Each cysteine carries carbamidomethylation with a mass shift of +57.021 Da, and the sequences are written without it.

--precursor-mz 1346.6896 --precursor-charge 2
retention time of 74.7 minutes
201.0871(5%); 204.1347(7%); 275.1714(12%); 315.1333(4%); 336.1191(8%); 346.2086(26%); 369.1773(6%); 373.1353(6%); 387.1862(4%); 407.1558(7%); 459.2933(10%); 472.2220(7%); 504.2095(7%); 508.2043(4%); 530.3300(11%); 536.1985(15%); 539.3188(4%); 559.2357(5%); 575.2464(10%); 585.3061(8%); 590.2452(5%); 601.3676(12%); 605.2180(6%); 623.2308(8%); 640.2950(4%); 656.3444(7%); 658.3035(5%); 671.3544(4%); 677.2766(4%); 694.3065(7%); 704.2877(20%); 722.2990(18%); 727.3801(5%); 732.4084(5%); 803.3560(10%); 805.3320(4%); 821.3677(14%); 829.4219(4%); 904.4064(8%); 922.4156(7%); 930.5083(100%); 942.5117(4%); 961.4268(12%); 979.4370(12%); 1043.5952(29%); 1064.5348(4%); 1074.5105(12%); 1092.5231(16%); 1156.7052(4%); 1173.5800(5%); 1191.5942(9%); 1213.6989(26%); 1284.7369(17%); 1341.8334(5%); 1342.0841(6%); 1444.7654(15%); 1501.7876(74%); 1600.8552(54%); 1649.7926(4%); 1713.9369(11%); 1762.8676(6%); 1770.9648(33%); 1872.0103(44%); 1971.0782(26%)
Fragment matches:
y2 204.1347
y3 275.1714
y4 346.2086
y5 459.2933
y6 530.3300
y7 601.3676
y8 732.4084
y10 930.5083
y11 1043.5952
y13 1213.6989
y14 1284.7369
y15 1444.7654
y16 1501.7876
y17 1600.8552
y18 1713.9369
y19 1770.9648
y20 1872.0103
y21 1971.0782
b3 336.1191
b4 407.1558
b5 536.1985
b6 623.2308
b7 722.2990
b8 821.3677
b9 922.4156
b10 979.4370
b11 1092.5231
b12 1191.5942
b17 1649.7926
b18 1762.8676
b6-H2O 605.2180
b7-H2O 704.2877
b8-H2O 803.3560
b9-H2O 904.4064
b10-H2O 961.4268
b11-H2O 1074.5105
b12-H2O 1173.5800
a5 508.2043
a7 694.3065
int. AE 201.0871
int. GDAE 373.1353
int. AESV 387.1862
int. PTMAA 472.2220
int. PTMAAI 585.3061
Call: YGDAESVVTGIVGCAGLLPTMAAIAAGK (confidence 99%)
Modified residues: only the fixed ones; Molecular formula: C117H194N30O38S2; Monoisotopic mass: 2691.3612 Da; Mass error: +1.3 ppm; Matched intensity: 88%; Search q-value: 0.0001; Protein match: 1-deoxy-D-xylulose 5-phosphate reductoisomerase (dxr, Q55663)

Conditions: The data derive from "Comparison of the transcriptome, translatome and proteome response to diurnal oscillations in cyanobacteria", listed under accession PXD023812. The biological material was derived from Synechocystis sp. PCC 6803 substr. GT-I. Proteolysis: trypsin. Fragment spectra were generated by HCD and measured on Q Exactive HF.